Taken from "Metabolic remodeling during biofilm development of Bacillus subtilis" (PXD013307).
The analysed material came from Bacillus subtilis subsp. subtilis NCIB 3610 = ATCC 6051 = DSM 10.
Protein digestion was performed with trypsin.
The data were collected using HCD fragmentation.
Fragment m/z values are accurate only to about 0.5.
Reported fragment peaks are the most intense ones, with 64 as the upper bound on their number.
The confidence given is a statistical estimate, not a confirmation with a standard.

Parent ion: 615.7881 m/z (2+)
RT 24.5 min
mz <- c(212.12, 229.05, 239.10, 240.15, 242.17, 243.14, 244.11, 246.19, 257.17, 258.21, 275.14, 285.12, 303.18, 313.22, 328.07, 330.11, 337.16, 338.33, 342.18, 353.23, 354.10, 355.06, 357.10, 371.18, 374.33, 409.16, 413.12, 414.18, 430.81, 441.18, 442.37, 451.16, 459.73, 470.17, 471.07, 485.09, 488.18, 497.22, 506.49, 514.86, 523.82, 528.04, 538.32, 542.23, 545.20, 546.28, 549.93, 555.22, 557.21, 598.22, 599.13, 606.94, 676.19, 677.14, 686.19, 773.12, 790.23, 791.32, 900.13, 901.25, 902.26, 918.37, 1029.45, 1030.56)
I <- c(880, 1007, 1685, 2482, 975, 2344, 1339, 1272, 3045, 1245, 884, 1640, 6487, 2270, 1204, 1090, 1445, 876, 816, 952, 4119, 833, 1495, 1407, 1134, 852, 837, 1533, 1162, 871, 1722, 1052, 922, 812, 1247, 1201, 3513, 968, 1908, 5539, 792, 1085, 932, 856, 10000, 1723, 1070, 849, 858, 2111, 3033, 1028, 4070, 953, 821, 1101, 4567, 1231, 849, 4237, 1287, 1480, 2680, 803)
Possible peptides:
1. LAQQNMGGQFH	0.99
Mods: none; Monoisotopic mass: 1229.5611 Da; Precursor mass error: +0.4 ppm; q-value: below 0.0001; Source protein: Small, acid-soluble spore protein C (sspC, P02958); Location: 62-72; Species: Bacillus subtilis; Order taken from the database: L1-A2, G8-Q9, F10-H11
Interpreted peaks: 285.12 -> a_3 or y_2-H2O; 303.18 -> y_2; 313.22 -> b_3; 413.12 -> y_3-H2O or a_4; 441.18 -> b_4; 459.73 -> y_8++; 470.17 -> y_4-H2O; 488.18 -> y_4; 523.82 -> y_9++; 538.32 -> b_5-NH3; 545.20 -> y_5; 546.28 -> y_5 isotope; 555.22 -> b_5; 606.94 -> prec-H2O++; 676.19 -> y_6; 677.14 -> y_6 isotope; 686.19 -> b_6; 790.23 -> y_7; 791.32 -> y_7 isotope; 918.37 -> y_8